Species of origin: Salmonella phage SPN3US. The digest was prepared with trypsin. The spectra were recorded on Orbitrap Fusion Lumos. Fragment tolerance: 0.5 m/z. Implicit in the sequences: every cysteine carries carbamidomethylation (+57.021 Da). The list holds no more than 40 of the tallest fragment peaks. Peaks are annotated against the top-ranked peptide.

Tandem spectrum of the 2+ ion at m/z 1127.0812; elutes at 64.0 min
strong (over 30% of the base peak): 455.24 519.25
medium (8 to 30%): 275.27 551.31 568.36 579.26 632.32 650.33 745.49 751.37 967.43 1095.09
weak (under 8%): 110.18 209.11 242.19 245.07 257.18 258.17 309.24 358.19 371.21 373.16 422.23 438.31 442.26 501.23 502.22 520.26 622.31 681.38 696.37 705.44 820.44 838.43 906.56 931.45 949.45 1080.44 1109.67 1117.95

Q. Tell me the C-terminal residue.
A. Lysine (K)

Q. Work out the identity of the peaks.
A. y2 +QK (275.27), y3 +M[+15.9949] (422.23), y4 +P (519.25), y6 +LL (745.49), y8 +SV (931.45), y16++ (906.56), b2 +LQ (242.19), b3 +E (371.21), b4 +A (442.26), b5 +H (579.26), b6 +A (650.33), b7 +T (751.37), b8 +S (838.43), b9 +E (967.43), b10 +L (1080.44), y2-H2O (257.18), y2-NH3 (258.17), y4-H2O (501.23), y4-NH3 (502.22), b8-H2O (820.44), b9-H2O (949.45), a5 (551.31), a6 (622.31), y5 or b6-H2O (632.32), H immonium (110.18), y4 iso1 (520.26)

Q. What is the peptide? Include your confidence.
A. LQEAHATSELQNSVLLPM[+15.9949]QK
ID confidence: high

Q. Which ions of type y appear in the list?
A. y2, y3, y4, y6, y8 and y16.